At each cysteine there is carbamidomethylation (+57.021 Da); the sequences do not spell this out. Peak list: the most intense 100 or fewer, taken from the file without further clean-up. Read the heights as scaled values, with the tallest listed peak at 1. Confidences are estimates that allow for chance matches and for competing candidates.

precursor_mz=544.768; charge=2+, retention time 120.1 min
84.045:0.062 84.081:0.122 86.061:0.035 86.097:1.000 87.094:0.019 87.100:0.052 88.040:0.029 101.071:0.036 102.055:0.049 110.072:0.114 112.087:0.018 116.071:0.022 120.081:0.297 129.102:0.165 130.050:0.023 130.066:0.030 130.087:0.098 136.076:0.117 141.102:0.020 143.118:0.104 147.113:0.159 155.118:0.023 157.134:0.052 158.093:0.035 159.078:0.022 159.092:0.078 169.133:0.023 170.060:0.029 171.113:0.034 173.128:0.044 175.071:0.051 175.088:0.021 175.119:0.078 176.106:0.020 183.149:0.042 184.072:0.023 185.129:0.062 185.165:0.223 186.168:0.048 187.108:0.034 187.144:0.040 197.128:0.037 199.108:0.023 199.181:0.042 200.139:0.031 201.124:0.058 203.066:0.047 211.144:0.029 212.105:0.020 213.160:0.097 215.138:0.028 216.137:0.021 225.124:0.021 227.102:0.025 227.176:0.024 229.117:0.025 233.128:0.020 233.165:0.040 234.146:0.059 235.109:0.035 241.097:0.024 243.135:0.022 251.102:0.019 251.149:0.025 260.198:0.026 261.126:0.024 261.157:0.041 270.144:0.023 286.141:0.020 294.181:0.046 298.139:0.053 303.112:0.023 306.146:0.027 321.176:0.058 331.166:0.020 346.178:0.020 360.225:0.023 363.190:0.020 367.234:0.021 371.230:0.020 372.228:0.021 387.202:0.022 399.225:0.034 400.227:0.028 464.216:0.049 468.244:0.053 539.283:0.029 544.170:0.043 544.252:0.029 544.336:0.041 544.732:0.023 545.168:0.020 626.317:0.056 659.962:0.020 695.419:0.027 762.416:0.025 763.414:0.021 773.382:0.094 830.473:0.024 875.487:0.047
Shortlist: {"DSIFSAFSSK": "confident, 99%"}
Calculated mass: 1087.5186 Da | Intensity explained: 50% | Protein's organism: Caenorhabditis elegans | Neutral mass: 1087.521 Da
Assigned peaks:
imm(L/I): 86.097
imm(F): 120.081
y1-18: 129.102
y1: 147.113
imm(K-17): 84.081
y1-17: 130.087
y7: 773.382
y2: 234.146
y3: 321.176
int SI: 201.124
y6: 626.317
b3-18: 298.139
y4: 468.244
imm(L/I) isotope: 87.100
a2: 175.071
b2: 203.066
int SI-28: 173.128
int IF: 261.157
int IF-28: 233.165
int FS: 235.109
y5: 539.283
a1: 88.040
int FSA: 306.146
y5^2+: 270.144
int SA: 159.078
y2-18: 216.137

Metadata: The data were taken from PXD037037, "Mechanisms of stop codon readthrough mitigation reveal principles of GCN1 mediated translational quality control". The study's record names Caenorhabditis elegans and Homo sapiens. Digestion was done with trypsin. Fragment spectra were generated by HCD and measured on Q Exactive HF.